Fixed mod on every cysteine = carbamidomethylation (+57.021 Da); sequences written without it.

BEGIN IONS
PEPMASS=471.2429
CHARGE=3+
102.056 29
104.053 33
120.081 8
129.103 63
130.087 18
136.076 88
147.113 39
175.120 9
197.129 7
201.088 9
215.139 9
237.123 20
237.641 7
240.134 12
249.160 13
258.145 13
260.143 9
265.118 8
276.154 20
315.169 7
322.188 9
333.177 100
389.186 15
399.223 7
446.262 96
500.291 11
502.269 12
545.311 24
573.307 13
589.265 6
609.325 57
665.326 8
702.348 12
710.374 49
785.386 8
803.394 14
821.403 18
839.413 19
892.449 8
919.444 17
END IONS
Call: MKEIAETYLGEK
Assignment confidence: 99%
Mods: none | Formula: C62H102N14O21S | Calculated monoisotopic mass: 1410.7065 Da | Precursor error: +0.3 ppm
Annotated peaks:
ion	m/z
y_1	147.11
y_2	276.15
y_3	333.18
y_4	446.26
y_5	609.33
y_6	710.37
y_7	839.41
b_2	260.14
b_3	389.19
b_4	502.27
b_5	573.31
b_6	702.35
b_7	803.39
y_1-H2O	129.10
y_1-NH3	130.09
y_2-H2O	258.15
y_3-H2O	315.17
y_7-H2O	821.40
y_8-H2O	892.45
b_7-H2O	785.39
a_5	545.31
int(AE)	201.09
int(TY-CO)	237.12
int(TY)	265.12
E immonium	102.06
M immonium	104.05
Y immonium	136.08

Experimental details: The sample was prepared from Trypanosoma brucei. Sample conditions: material: cells; time: bloodstream form. Digestion: trypsin. Instrument of acquisition: Q Exactive. Fragment peaks have been charge-reduced to 1+ wherever their charge could be determined.